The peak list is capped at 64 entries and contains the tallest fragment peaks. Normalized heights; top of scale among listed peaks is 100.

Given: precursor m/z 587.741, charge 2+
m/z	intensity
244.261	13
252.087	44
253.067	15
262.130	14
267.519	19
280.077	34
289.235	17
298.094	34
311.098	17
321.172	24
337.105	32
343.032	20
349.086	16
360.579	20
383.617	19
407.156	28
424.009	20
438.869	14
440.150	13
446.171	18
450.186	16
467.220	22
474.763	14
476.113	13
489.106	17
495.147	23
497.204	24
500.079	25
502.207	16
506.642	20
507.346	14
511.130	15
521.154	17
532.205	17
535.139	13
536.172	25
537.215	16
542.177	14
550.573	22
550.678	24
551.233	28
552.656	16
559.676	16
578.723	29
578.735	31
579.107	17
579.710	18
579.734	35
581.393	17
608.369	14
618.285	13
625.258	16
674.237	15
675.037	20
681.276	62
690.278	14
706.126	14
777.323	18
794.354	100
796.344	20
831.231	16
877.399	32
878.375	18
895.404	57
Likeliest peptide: C(+57.02)HT(-18.01)IMNC(+57.02)TR
Confidence: very likely
Mods: carbamidomethylation on C1, dehydration on T3 and carbamidomethylation on C7; Theoretical neutral mass: 1173.4842 Da; Share of listed intensity explained: 20%; Bond coverage: 4 of 8; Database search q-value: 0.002; Stretches of unproven order: C1-H2, N6-R9
Annotation:
b2 298.094
precursor-H2O²⁺ 578.735
b5 625.258
y5 681.276
y6-NH3 777.323
y6 794.354
y7 877.399

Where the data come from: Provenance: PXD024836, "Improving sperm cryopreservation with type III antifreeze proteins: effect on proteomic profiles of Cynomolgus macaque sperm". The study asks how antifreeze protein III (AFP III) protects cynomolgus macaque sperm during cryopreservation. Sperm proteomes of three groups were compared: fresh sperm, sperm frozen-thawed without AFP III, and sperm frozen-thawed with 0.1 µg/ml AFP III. Recorded for this sample: organism: Macaca fascicularis; material: sperm. Protein cleavage by trypsin. Measured on timsTOF Pro.